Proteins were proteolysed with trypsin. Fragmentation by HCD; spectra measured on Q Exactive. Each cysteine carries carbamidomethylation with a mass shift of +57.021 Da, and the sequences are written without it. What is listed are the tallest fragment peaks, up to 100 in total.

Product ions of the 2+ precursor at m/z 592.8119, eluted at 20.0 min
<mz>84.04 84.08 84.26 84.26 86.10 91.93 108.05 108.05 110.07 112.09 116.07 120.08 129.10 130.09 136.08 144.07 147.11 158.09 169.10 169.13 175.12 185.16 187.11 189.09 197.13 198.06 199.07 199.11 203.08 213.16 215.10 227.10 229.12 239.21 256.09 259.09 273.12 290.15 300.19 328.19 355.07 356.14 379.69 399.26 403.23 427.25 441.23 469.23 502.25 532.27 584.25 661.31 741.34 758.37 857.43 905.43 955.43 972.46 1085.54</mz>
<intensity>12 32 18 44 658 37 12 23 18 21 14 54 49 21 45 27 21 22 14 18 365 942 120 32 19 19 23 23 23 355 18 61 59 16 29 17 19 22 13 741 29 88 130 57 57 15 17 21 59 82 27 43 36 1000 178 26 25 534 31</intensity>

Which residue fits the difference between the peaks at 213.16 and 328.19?
A gap of 115.03 fits aspartate (D), residue mass 115.03.

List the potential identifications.
VIDVPEEIDR, probability 99%

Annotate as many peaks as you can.
| m/z | ion |
|---|---|
| 84.04 | immonium E-H2O |
| 86.10 | immonium L/I |
| 112.09 | immonium R-NH3 |
| 158.09 | y1-NH3+ |
| 169.13 | int VP-CO |
| 175.12 | y1+ |
| 185.16 | a2+ |
| 187.11 | int DV-CO |
| 197.13 | int VP |
| 199.11 | int PE-CO |
| 213.16 | b2+ |
| 215.10 | int DV |
| 227.10 | int PE |
| 229.12 | int ID |
| 259.09 | int EE |
| 273.12 | y2-NH3+ |
| 290.15 | y2+ |
| 300.19 | a3+ |
| 328.19 | b3+ |
| 356.14 | int PEE |
| 379.69 | y6++ |
| 399.26 | a4+ |
| 403.23 | y3+ |
| 427.25 | b4+ |
| 469.23 | int PEEI |
| 532.27 | y4+ |
| 584.25 | int PEEID |
| 661.31 | y5+ |
| 741.34 | y6-NH3+ |
| 758.37 | y6+ |
| 857.43 | y7+ |
| 955.43 | y8-NH3+ |
| 972.46 | y8+ |
| 1085.54 | y9+ |

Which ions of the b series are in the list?
b2, b3 and b4.

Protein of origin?
Adenosylhomocysteinase (ahcY, A3DEQ3, Acetivibrio thermocellus), residues 376 to 385.

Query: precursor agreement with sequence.
That is an error of +0.7 ppm, since the calculated m/z is 592.8115.

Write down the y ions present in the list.
y1, y2, y3, y4, y5, y6, y7, y8 and y9.